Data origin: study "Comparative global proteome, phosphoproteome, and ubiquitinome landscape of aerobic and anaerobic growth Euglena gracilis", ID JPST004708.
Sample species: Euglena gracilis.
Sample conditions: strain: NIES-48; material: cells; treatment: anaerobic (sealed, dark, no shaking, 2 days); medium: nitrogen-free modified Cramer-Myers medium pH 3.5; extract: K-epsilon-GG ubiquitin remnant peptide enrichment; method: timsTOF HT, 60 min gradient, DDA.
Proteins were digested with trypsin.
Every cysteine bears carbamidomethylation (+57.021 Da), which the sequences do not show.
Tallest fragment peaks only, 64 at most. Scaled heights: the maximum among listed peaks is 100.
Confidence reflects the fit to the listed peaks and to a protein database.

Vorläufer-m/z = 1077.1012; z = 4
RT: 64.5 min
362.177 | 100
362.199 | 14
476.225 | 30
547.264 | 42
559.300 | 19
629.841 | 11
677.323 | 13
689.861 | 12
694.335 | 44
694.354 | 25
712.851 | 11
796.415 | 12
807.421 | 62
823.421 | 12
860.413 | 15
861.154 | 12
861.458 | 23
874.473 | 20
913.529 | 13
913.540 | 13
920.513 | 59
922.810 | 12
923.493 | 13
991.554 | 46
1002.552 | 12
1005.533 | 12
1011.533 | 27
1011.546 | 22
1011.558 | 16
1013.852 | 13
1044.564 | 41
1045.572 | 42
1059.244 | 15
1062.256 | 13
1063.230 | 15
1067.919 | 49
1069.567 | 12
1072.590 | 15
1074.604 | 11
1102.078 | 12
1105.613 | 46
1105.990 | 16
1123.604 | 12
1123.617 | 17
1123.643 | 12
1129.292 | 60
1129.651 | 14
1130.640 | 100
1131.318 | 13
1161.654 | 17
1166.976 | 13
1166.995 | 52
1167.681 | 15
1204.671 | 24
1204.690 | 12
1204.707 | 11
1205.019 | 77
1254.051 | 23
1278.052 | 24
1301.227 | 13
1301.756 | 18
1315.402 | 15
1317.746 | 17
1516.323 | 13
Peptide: QPEAEGKIRGTLLLSLAFM(+15.99)EALTIYGLVVALAIIFANPFV
Certainty: 60%
Other possibilities: n/a
Measured neutral mass: 4304.376 Da
Fragment assignments: {"y3": 362.199, "y6": 694.354, "y7": 807.421, "y8": 920.513, "y9": 991.554, "y37+++": 1317.746, "b28++": 1516.323, "b30+++": 1067.919, "b31+++": 1105.613, "b32+++": 1129.292, "b33+++": 1166.995, "b34+++": 1204.690, "b37+++": 1315.402, "y6-NH3": 677.323, "parent-H2O++++": 1072.590}